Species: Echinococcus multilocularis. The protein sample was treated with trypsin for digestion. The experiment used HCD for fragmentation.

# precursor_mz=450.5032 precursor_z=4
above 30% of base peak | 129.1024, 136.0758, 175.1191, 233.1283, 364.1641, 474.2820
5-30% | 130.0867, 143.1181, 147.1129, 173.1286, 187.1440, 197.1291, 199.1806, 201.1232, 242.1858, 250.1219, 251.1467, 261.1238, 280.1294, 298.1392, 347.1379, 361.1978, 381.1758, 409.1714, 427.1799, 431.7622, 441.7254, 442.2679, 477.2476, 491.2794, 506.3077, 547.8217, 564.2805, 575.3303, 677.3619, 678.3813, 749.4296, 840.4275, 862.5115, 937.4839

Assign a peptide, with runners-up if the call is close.
IKEQLLHPYLSLNCK (high, 98%)

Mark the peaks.
y1 +K = 147.1129, y2 +C = 250.1219, y3 +N = 364.1641, y4 +L = 477.2476, y5 +S = 564.2805, y6 +L = 677.3619, y7 +Y = 840.4275, y8 +P = 937.4839, b2 +IK = 242.1858, b7 = 862.5115, b7²⁺ = 431.7622, y1-H2O = 129.1024, y1-NH3 = 130.0867, y3-NH3 = 347.1379, Imm-Y = 136.0758

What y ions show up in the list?
y1, y2, y3, y4, y5, y6, y7 and y8.